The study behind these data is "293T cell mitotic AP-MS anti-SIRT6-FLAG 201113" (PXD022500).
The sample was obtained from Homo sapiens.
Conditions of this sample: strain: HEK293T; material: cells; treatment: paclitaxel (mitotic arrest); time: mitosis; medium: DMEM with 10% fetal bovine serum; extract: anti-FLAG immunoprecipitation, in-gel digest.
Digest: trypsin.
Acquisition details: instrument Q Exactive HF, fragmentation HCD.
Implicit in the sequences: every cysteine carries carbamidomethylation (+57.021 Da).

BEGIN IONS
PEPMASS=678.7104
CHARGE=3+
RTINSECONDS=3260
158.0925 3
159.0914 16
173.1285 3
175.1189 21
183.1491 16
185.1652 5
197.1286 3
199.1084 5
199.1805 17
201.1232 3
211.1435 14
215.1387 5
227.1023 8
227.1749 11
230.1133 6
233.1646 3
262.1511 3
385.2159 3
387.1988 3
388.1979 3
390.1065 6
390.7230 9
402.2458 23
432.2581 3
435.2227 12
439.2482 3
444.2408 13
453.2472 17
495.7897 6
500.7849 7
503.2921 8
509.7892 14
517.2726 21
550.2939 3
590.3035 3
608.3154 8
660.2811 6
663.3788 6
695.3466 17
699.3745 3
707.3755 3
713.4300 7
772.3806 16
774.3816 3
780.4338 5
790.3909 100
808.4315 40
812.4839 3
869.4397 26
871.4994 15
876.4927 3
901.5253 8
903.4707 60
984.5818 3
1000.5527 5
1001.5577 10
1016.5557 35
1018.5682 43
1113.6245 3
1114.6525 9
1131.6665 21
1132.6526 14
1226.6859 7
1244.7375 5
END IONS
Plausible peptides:
- TQLQHSLPLLLICDNLR - 99%
PTMs: only the fixed ones
Chemical formula: C89H152N26O26S
Theoretical neutral mass: 2033.1092 Da
Mass error: +0.1 ppm
Matched intensity: 70%
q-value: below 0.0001
Protein's organism: Homo sapiens
Neutral mass: 2033.109 Da
Order not fixed by the main ion series: T1-Q2, L3-H5, I12-C13, N15-L16
Assigned peaks: y1-NH3 = 158.0925; int. SL-CO = 173.1285; y1 = 175.1189; int. LP-CO = 183.1491; int. LL-CO = 199.1805; int. SL = 201.1232; int. LP = 211.1435; int. LL = 227.1749; b2 = 230.1133; y3-NH3 = 385.2159; int. CDN = 390.1065; y3 = 402.2458; b8-H2O++ = 444.2408; b8++ = 453.2472; b9-H2O++ = 500.7849; b9++ = 509.7892; y4 = 517.2726; b5-H2O = 590.3035; b5 = 608.3154; y5-NH3 = 660.2811; b6 = 695.3466; y6-H2O = 772.3806; a7 = 780.4338; y6 = 790.3909; b7 = 808.4315; y7 = 903.4707; b9-H2O = 1000.5527; y8 = 1016.5557; b9 = 1018.5682; y10 = 1226.6859; b11 = 1244.7375